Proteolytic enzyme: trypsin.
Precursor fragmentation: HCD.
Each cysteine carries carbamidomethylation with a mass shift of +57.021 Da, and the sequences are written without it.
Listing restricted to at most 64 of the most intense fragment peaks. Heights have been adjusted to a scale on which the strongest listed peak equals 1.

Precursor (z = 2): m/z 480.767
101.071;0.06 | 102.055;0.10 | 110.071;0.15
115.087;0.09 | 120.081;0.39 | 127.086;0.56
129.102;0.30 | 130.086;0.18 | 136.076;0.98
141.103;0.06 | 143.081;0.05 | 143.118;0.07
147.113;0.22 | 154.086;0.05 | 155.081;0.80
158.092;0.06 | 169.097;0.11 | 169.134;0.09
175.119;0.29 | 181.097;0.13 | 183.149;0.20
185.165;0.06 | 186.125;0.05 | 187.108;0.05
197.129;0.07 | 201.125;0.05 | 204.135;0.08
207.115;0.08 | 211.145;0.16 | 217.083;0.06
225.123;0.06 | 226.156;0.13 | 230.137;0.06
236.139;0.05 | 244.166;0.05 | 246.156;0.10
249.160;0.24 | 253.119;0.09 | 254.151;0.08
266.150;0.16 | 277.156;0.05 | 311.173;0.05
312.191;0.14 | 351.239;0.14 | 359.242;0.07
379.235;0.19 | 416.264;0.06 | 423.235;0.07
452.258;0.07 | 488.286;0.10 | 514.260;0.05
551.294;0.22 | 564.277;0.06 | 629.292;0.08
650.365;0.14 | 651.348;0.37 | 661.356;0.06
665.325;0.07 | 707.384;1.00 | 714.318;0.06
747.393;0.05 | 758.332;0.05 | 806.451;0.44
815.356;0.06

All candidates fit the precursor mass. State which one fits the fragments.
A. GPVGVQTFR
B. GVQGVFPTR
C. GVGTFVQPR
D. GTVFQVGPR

Answer: A

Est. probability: 0.99
Peak labels:
175.119: y1+
423.235: y3+
551.294: y4+
650.365: y5+
707.384: y6+
806.451: y7+
452.258: y8++
155.081: b2+
254.151: b3+
311.173: b4+
158.092: y1-NH3+
236.139: b3-H2O+
127.086: a2+
226.156: a3+
169.134: int. PV-CO
197.129: int. PV
101.071: imm(Q)
120.081: imm(F)